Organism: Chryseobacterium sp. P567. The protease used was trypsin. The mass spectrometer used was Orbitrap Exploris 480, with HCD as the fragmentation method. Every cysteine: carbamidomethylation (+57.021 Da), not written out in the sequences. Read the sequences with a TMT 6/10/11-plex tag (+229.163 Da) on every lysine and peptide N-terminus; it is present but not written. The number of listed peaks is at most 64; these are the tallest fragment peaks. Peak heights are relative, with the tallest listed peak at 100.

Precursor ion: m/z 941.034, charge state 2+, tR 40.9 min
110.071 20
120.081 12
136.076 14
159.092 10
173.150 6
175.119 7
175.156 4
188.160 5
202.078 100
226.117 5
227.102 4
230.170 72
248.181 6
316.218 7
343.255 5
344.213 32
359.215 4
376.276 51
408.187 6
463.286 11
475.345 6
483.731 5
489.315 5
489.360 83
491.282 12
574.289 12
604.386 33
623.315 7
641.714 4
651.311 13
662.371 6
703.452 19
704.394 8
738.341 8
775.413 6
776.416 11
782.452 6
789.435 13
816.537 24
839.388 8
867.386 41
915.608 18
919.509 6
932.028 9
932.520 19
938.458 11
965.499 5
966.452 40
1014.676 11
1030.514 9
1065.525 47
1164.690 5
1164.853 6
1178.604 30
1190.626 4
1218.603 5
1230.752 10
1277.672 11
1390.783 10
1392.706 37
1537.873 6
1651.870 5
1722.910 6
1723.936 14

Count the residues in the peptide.
12 residues.

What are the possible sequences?
1) NFCSEVVLVDIK	0.99

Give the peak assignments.
ion	m/z
imm(F)	120.081
whole tag	230.170
a1+	316.218
b1+	344.213
y1+	376.276
a2+	463.286
y2+	489.360
b2+	491.282
y3+	604.386
a3+	623.315
b3+	651.311
y4+	703.452
b4+	738.341
y5+	816.537
a5+	839.388
b5+	867.386
y6+	915.608
precursor-H2O++	932.028
precursor-NH3++	932.520
a6+	938.458
b6+	966.452
y7+	1014.676
b7+	1065.525
b8+	1178.604
y9+	1230.752
b9+	1277.672
y10+	1390.783
b10+	1392.706

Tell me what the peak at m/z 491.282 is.
m/z 491.282, ion b2+, the first 2 residues (NF), charge 1+.

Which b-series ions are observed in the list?
b1, b2, b3, b4, b5, b6, b7, b8, b9 and b10.